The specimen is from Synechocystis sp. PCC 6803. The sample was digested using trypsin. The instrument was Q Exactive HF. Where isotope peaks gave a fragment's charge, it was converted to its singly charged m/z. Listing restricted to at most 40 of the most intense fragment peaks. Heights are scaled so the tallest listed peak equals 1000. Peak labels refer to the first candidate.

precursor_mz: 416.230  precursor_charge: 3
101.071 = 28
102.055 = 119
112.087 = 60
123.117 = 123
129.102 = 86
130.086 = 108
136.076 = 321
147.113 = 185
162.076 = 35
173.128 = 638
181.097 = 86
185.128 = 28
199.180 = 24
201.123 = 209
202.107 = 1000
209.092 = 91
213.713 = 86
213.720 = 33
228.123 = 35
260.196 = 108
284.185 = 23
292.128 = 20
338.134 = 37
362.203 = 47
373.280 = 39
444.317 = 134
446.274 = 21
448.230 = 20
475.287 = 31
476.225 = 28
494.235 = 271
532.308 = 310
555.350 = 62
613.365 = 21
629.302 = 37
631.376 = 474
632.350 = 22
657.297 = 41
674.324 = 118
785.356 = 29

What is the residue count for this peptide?
10 residues long.

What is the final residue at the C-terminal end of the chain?
K (lysine).

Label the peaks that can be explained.
101.071 (immonium Q); 102.055 (a1); 112.087 (immonium R-NH3); 129.102 (y1-H2O); 130.086 (y1-NH3); 136.076 (immonium Y); 147.113 (y1); 209.092 (b2-H2O); 260.196 (y2); 338.134 (b3-H2O); 373.280 (y3); 444.317 (y4); 446.274 (y7++); 448.230 (RYQ internal); 494.235 (b4-H2O); 555.350 (y5-NH3); 657.297 (b5-H2O); 674.324 (PERYQ internal); 785.356 (b6-H2O)

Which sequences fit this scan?
EPERYQALIK [confident]

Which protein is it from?
Small ribosomal subunit protein uS15 (rpsO, P72866), residues 74 to 83.

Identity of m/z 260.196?
m/z 260.196 is identified as y2, representing the last 2 residues (IK), charge 1+.

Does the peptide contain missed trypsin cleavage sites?
Yes; the enzyme missed 1, after R4.

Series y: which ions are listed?
y1, y2, y3, y4 and y7.